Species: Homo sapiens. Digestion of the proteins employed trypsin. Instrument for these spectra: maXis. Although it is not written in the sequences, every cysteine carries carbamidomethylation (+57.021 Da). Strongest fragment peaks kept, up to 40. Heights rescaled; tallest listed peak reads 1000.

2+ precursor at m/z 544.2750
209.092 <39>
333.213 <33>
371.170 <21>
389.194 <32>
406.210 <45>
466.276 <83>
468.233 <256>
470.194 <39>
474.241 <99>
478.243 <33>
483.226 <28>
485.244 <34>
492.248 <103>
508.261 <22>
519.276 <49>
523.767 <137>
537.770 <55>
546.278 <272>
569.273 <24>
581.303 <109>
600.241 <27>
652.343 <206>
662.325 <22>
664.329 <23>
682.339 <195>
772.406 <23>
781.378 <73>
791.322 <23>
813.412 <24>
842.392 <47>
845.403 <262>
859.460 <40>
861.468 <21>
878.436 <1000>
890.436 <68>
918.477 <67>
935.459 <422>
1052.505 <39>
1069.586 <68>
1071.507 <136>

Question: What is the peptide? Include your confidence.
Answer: NKYYADSVK
P(correct): 98%

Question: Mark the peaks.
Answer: y(3) 333.213, b(3) 406.210, y(8)-H2O++ 478.243, y(5) 519.276, b(4) 569.273, y(6)-H2O 664.329, y(6) 682.339, y(7) 845.403

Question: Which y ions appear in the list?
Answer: y3, y5, y6 and y7.

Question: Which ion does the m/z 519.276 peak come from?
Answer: m/z 519.276 represents y(5), namely the last 5 residues (ADSVK), charge 1+.

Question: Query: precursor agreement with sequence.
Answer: The calculated m/z is 544.2746, so the error is +0.8 ppm.